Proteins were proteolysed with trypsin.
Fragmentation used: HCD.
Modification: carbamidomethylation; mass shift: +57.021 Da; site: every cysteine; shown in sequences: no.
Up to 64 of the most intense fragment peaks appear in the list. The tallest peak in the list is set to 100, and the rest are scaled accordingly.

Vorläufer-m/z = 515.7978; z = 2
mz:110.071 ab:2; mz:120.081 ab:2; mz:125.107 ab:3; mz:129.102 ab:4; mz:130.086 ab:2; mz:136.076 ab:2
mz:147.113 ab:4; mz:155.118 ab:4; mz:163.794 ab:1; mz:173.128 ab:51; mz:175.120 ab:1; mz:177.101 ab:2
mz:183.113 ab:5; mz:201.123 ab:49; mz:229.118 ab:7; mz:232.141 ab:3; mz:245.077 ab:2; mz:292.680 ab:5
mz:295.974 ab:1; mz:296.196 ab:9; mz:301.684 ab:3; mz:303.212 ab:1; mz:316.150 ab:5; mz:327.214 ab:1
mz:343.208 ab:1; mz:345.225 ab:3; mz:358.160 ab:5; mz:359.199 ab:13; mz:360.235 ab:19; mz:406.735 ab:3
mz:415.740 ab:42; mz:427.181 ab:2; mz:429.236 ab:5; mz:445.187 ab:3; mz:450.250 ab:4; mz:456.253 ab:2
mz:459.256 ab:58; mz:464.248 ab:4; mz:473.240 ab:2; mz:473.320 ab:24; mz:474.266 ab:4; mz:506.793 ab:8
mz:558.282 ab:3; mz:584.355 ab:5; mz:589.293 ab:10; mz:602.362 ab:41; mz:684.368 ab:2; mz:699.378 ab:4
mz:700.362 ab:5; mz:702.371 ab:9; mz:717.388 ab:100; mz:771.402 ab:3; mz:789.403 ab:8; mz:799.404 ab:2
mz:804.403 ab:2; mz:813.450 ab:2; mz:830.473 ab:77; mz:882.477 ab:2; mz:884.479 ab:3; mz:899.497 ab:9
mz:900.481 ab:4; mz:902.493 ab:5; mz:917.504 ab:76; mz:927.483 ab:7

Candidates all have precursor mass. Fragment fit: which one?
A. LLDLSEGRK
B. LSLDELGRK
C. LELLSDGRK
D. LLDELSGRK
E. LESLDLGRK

Choice B (LSLDELGRK).

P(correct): 99%
Fragment assignments: 717.388: y6+ | 830.473: y7+ | 917.504: y8+ | 459.256: y8++ | 173.128: a2+ | 201.123: b2+ | 415.740: y7++ | 602.362: y5+ | 473.320: y4+ | 360.235: y3+ | 359.199: y6++ | 899.497: y8-H2O+ | 296.196: b3-H2O+ | 506.793: precursor-H2O++ | 229.118: int. LD | 316.150: int. SLD | 429.236: b4+ | 700.362: y6-NH3+ | 584.355: y5-H2O+ | 358.160: int. LDE | 292.680: y5-H2O++ | 183.113: b2-H2O+ | 147.113: y1+ | 699.378: y6-H2O+ | 450.250: y8-H2O++ | 129.102: y1-H2O+ | 900.481: y8-NH3+ | 884.479: b8+ | 301.684: y5++ | 406.735: y7-H2O++ | 558.282: b5+ | 813.450: y7-NH3+ | 130.086: y1-NH3+ | 245.077: int. DE | 456.253: int. ELGR | 327.214: int. LGR | 303.212: y2+ | 343.208: y3-NH3+